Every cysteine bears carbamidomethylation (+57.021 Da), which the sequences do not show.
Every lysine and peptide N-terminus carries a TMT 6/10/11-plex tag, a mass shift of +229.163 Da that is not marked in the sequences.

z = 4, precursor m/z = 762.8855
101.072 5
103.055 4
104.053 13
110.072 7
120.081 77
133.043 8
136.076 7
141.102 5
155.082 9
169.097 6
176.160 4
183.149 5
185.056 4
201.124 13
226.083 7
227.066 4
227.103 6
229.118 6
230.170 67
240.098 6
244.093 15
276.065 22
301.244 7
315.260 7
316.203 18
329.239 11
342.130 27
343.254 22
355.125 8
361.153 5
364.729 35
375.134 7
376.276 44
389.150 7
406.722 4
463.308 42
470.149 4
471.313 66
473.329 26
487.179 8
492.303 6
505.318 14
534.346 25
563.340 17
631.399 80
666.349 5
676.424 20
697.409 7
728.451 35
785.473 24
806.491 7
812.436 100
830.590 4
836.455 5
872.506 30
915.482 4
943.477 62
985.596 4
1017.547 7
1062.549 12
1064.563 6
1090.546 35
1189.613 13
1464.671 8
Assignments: 376.276 [y(1)]; 463.308 [y(2)]; 534.346 [y(3)]; 631.399 [y(4)]; 316.203 [y(4)^2+]; 728.451 [y(5)]; 364.729 [y(5)^2+]; 785.473 [y(6)]; 872.506 [y(7)]; 985.596 [y(8)]; 343.254 [b(1)]; 471.313 [b(2)]; 697.409 [b(4)]; 812.436 [b(5)]; 943.477 [b(6)]; 1090.546 [b(7)]; 1189.613 [b(8)]; 1464.671 [b(10)]; 315.260 [a(1)]; 915.482 [a(6)]; 1062.549 [a(7)]; 141.102 [int. PA-CO]; 155.082 [int. GP]; 169.097 [int. PA]; 201.124 [int. IS]; 226.083 [int. NE-H2O]; 227.103 [int. PE]; 229.118 [int. DI]; 244.093 [int. NE]; 276.065 [int. CD]; 342.130 [int. PED]; 375.134 [int. VCD]; 389.150 [int. CDI]; 487.179 [int. NEQD]; 101.072 [immonium Q]; 104.053 [immonium M]; 120.081 [immonium F]; 133.043 [immonium C(cam)]; 230.170 [cleaved tag]
Best candidate: IQPEDMFVCDINEQDISGPPASK
Confidence: near certain
Other candidates: nothing close
Precursor mass error: +4.7 ppm
Explained intensity: 83%
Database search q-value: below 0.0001
Source protein: Methylthioribulose-1-phosphate dehydratase (Apip, Q9WVQ5)
Location: 67-89
Observed mass: 3047.513 Da

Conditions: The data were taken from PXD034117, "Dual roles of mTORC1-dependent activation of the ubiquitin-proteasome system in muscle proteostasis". The sample comes from Mus musculus. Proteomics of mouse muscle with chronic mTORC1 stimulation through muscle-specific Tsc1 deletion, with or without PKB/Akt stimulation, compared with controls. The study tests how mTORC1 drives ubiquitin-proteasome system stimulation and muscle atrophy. Conditions of this sample: material: skeletal muscle. The proteins had been digested by trypsin. Acquisition instrument: Q Exactive HF.